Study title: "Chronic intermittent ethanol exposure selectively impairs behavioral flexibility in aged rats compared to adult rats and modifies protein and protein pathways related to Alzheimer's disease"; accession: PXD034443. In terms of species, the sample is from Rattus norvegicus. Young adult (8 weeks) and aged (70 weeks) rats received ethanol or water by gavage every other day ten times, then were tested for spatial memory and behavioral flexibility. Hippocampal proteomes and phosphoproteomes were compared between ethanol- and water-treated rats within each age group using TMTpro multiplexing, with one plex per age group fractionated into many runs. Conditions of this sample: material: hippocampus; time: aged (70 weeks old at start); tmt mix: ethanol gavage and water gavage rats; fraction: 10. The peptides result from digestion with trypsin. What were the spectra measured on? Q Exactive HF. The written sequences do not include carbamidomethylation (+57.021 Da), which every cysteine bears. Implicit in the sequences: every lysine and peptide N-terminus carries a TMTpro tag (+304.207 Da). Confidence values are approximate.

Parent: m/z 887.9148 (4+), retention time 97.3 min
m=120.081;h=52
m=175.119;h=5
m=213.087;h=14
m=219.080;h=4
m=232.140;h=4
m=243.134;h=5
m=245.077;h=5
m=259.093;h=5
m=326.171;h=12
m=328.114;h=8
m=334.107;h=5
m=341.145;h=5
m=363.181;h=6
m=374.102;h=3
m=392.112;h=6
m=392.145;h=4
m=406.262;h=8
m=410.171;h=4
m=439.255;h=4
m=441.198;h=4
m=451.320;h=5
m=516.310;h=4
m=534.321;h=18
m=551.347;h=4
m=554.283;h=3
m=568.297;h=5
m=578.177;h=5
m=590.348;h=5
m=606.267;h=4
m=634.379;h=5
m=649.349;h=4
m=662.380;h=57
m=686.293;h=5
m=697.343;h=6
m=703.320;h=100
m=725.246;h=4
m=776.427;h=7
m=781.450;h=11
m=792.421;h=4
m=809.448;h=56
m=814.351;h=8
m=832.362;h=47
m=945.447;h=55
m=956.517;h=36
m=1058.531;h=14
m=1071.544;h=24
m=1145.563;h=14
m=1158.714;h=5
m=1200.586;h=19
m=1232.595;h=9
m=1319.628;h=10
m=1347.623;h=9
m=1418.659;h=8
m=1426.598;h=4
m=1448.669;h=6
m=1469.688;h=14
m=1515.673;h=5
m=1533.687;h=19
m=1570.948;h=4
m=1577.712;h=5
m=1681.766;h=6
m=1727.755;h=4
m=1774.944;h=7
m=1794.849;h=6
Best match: TQQFFDEM(+15.99)ADPDLLEESSSLLEPNEMGR
Reliability: very high
Error: +0.2 ppm; Bonds covered: 23 of 27; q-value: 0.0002; Protein match: V-type proton ATPase 116 kDa subunit a 1 (Atp6v0a1, P25286); Organism: Rattus norvegicus
Fragment matches: 175.119 = y1, 232.140 = y2, 363.181 = y3, 606.267 = y5, 703.320 = y6, 832.362 = y7, 945.447 = y8, 1058.531 = y9, 1145.563 = y10, 1232.595 = y11, 1319.628 = y12, 1448.669 = y13, 1577.712 = y14, 406.262 = b1, 534.321 = b2, 662.380 = b3, 809.448 = b4, 956.517 = b5, 1071.544 = b6, 1200.586 = b7, 1347.623 = b8, 1418.659 = b9, 1533.687 = b10, 686.293 = y6-NH3, 814.351 = y7-H2O, 516.310 = b2-H2O, 792.421 = b4-NH3, 1469.688 = b10-CH4SO, 1515.673 = b10-H2O, 1681.766 = b12-CH4SO, 1727.755 = b12-H2O, 1794.849 = b13-CH4SO, 634.379 = a3, 781.450 = a4, 213.087 = internal DP, 219.080 = internal M(+15.99)A, 243.134 = internal LE, 245.077 = internal DE, 259.093 = internal EE, 326.171 = internal PDL, 328.114 = internal DPD, 334.107 = internal M(+15.99)AD, 341.145 = internal EPN, 374.102 = internal DEM(+15.99)-H2O, 392.112 = internal DEM(+15.99), 392.145 = internal FDE, 410.171 = internal FFD, 439.255 = internal PDLL, 441.198 = internal DPDL, 568.297 = internal PDLLE, 697.343 = internal PDLLEE, 120.081 = Imm-F